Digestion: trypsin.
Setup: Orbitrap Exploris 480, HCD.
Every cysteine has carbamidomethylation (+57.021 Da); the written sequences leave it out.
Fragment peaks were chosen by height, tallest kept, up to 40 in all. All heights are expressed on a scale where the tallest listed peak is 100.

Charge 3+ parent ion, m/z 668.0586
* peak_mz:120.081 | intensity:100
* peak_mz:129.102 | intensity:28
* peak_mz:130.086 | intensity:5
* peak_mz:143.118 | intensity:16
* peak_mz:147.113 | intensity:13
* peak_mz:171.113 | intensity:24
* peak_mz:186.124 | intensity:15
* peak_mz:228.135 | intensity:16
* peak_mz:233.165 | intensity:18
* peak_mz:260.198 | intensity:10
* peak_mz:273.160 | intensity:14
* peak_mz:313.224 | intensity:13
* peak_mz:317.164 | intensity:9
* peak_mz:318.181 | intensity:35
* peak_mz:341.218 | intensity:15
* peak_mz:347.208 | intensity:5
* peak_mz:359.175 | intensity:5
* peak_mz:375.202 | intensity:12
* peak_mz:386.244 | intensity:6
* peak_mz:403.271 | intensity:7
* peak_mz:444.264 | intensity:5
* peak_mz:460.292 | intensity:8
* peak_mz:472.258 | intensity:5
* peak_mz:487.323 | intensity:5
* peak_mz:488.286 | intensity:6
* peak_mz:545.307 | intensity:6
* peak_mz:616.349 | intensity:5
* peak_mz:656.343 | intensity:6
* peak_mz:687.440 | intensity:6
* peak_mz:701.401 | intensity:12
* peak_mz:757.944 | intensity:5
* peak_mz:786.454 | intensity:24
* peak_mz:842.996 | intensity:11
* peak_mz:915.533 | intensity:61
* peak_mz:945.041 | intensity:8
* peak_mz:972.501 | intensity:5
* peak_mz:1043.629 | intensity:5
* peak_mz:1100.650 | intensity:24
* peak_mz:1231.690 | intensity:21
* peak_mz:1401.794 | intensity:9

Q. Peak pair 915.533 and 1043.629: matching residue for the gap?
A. Difference 128.096, in line with lysine (K) (residue mass 128.095).

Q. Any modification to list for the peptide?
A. None to report.

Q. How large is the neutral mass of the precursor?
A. Neutral mass = 3 × (m/z − 1.00728) = 2001.154 Da.

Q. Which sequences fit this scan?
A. IGFIGLGIMGKPMSLNLLK
Assignment confidence: 0.99

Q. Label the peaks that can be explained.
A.
Imm-F 120.081
y8 915.533
b3 318.181
y1-H2O 129.102
b2 171.113
y15 2+ 786.454
y10 1100.650
y11 1231.690
int LN 228.135
a2 143.118
int LNL 341.218
int GK 186.124
y1 147.113
int GFIG 375.202
y13 2+ 701.401
y16 2+ 842.996
y2 260.198
int MGK 317.164
y13 1401.794
y18 2+ 945.041
a5 460.292
y6 687.440
int PMSLNL 656.343
b5 488.286
y14 2+ 757.944
y1-NH3 130.086
int GIMG 359.175
y9 1043.629
y4 487.323
y11 2+ 616.349

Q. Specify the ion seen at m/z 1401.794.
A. m/z 1401.794 = y13; the last 13 residues (GIMGKPMSLNLLK), charge 1+.